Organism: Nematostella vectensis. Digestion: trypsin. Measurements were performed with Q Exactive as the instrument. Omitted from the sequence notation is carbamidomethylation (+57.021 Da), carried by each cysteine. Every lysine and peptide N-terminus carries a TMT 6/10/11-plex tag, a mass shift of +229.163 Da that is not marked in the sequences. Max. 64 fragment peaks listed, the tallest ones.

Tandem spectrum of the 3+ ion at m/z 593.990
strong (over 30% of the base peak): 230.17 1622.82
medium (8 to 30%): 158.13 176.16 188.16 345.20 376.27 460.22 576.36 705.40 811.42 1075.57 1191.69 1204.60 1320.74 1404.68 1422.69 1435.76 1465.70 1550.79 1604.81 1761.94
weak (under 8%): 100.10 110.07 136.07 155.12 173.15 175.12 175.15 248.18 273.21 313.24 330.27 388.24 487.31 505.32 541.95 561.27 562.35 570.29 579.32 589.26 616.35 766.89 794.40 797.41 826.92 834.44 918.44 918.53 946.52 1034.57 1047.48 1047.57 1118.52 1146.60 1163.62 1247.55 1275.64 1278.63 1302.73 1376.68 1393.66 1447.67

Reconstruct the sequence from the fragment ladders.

Precursor at m/z 593.990 and 3+, hence neutral mass 1778.948 Da.

With water plus a proton (19.018) as the starting point, the y ladder from the C-terminus reads:
y1 376.27: +357.25 = K(+229.16)
y2 505.32: +129.05 = E
y3 576.36: +71.04 = A
y4 705.40: +129.04 = E
y5 834.44: +129.04 = E
y6 1191.69: +357.25 = K(+229.16)
y7 1320.74: +129.05 = E
y8 1435.76: +115.02 = D
From the end of the y ladder to the whole peptide (MH+): 344.20 = D with the terminal +229.16

b ions read from the N-terminal end; the starting point is a proton (1.007):
b1 345.20: +344.19 = D with the terminal +229.16
b2 460.22: +115.02 = D
b3 589.26: +129.04 = E
b4 946.52: +357.26 = K(+229.16)
b5 1075.57: +129.05 = E
b6 1204.60: +129.03 = E
b7 1275.64: +71.04 = A
b8 1404.68: +129.04 = E
Whole peptide (MH+, less water) minus the last b ion: 357.26 = K(+229.16)

The peptide that matches is DDEKEEAEK, with a calculated mass of 1778.951 Da.

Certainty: 0.99
Ions assigned:
cleaved tag	230.17
b1	345.20
y1	376.27
b2	460.22
y2-18	487.31
y2	505.32
a3	561.27
y3	576.36
b3	589.26
internal-EKE	616.35
y4	705.40
y5	834.44
a4	918.53
b4	946.52
a5	1047.57
b5	1075.57
y6	1191.69
b6	1204.60
b7	1275.64
y7-18	1302.73
y7	1320.74
a8	1376.68
b8	1404.68
y8	1435.76